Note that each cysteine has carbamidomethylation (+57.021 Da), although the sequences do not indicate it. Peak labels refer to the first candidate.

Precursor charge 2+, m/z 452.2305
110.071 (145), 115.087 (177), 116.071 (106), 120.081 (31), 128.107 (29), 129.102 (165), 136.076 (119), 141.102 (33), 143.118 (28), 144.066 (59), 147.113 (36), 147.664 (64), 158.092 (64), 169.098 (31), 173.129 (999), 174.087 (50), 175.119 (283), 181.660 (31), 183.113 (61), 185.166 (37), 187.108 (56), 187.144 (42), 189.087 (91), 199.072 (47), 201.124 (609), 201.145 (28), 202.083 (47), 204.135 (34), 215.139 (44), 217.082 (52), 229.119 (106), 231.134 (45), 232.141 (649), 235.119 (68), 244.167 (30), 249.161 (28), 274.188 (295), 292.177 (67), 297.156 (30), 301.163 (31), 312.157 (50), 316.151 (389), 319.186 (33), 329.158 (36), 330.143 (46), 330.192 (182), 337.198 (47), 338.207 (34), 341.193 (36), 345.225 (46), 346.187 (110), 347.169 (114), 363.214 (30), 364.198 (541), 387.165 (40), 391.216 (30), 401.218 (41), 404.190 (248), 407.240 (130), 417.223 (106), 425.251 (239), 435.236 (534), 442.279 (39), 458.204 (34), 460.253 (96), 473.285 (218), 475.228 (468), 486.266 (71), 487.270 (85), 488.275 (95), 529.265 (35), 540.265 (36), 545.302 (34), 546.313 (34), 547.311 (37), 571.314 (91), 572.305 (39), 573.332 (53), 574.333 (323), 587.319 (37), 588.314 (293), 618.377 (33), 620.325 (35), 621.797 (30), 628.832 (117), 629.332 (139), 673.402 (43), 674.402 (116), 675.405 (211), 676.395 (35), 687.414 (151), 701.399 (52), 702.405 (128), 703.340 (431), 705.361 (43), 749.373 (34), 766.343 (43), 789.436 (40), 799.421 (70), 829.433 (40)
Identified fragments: 173.129 is a2, 232.141 is y2, 201.124 is b2, 475.228 is y5, 703.340 is y7, 316.151 is b3, 588.314 is y6, 175.119 is y1, 404.190 is y4, 347.169 is y3, 158.092 is y1-17, 183.113 is b2-18, 330.143 is y3-17, 387.165 is y4-17, 329.158 is y3-18, 458.204 is y5-17
Sequences that fit:
1. SLDIAGN(+0.98)GR [near certain]
Mods: deamidation on N7
Elemental formula: C36H62N12O15
Calculated monoisotopic mass: 902.4458 Da
Precursor mass error: +0.8 ppm
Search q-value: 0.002
From protein: ESX-3 secretion system protein EccA3 (eccA3, P9WPI3)
Organism: Mycobacterium tuberculosis

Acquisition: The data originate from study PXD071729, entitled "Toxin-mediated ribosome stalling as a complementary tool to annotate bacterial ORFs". The sample derives from Mycobacterium tuberculosis H37Rv. Protein cleavage by trypsin. Instrument = Orbitrap Eclipse.